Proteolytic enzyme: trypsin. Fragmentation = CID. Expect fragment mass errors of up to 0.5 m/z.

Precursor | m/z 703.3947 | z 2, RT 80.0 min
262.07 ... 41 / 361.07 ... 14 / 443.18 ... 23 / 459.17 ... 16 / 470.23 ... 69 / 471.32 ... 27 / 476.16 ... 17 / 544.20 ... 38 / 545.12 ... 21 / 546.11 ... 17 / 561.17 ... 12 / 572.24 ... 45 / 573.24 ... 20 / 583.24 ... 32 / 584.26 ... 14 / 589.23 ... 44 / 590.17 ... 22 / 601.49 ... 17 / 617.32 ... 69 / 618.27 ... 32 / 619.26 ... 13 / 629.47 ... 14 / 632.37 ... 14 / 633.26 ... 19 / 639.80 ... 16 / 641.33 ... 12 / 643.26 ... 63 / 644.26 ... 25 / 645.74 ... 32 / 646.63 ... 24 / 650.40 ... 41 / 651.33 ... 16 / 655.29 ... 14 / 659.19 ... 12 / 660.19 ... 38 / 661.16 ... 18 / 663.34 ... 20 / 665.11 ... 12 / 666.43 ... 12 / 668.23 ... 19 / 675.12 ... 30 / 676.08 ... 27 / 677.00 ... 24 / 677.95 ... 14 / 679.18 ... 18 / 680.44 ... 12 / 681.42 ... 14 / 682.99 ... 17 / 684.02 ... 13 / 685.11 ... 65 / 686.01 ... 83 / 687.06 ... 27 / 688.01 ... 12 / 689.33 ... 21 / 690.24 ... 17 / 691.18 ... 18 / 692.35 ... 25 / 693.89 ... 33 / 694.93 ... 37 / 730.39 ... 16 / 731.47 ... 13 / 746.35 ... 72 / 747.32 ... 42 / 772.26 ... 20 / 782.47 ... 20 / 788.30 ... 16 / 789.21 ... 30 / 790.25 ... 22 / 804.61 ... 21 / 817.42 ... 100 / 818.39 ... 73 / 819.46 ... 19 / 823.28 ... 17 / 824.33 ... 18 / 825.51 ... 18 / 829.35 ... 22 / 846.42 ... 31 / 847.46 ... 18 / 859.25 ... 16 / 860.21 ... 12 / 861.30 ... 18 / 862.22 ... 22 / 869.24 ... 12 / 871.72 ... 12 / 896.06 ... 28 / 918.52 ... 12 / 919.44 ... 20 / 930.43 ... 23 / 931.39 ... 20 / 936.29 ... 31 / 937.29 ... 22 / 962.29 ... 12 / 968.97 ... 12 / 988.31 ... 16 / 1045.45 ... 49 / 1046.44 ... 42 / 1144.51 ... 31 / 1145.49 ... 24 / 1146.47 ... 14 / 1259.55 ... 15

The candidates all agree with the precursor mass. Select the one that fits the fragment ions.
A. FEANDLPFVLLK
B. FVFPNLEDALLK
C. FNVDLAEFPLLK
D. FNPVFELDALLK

C, that is, FNVDLAEFPLLK. Matches among the b and y ions: 6 for A, 6 for B, 18 for C and 8 for D.

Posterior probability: 0.90
Ions assigned: 262.07 [b2]; 361.07 [b3]; 459.17 [b4-NH3]; 470.23 [y4]; 471.32 [y4 M+1]; 476.16 [b4]; 561.17 [a5]; 589.23 [b5]; 590.17 [b5 M+1]; 617.32 [y5]; 618.27 [y5 M+1]; 643.26 [b6-NH3]; 644.26 [b6-NH3 M+1]; 660.19 [b6]; 661.16 [b6 M+1]; 746.35 [y6]; 747.32 [y6 M+1]; 772.26 [b7-NH3]; 789.21 [b7]; 817.42 [y7]; 930.43 [y8]; 936.29 [b8]; 937.29 [b8 M+1]; 1045.45 [y9]; 1144.51 [y10]; 1145.49 [y10 M+1]; 1259.55 [b11]